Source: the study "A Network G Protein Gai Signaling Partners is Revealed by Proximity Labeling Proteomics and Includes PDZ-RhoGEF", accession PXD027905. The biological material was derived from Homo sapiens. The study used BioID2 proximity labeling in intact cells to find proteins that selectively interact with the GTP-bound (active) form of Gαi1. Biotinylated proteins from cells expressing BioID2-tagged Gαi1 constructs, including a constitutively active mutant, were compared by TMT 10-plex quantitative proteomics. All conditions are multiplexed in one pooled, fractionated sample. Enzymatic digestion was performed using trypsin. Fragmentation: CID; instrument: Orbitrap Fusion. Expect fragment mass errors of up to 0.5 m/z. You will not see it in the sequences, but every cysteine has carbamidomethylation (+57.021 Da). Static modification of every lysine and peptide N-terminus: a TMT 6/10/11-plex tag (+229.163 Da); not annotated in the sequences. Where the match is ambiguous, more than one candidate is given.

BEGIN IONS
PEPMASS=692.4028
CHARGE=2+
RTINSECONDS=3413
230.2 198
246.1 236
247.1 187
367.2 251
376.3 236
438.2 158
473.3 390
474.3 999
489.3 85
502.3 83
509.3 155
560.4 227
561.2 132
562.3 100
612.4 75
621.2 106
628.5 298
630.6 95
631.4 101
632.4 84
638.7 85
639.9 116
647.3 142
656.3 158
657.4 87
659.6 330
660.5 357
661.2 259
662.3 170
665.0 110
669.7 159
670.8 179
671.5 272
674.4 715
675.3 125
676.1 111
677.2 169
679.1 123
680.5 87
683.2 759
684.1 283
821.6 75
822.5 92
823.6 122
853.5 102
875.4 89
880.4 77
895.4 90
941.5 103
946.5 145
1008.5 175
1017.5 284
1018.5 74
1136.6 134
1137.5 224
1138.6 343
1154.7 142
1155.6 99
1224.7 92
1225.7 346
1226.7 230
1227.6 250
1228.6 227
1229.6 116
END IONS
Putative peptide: HAAADEALK - confident, 98%
Formula: C55[13C]8H104N14[15N]2O18; Mass error: -0.9 ppm; Explained intensity: 23%; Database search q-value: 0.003; Protein match: NF-kappa-B-repressing factor (NKRF, O15226); Position in protein: 399-407; Organism: Homo sapiens
Peak identities: 367.2 b1, 376.3 y1, 438.2 b2, 489.3 y2, 509.3 b3, 560.4 y3, 677.2 b5-H2O, 683.2 precursor-H2O²⁺, 875.4 y6, 895.4 b7, 946.5 y7, 1008.5 b8, 1017.5 y8, 1018.5 y8 13C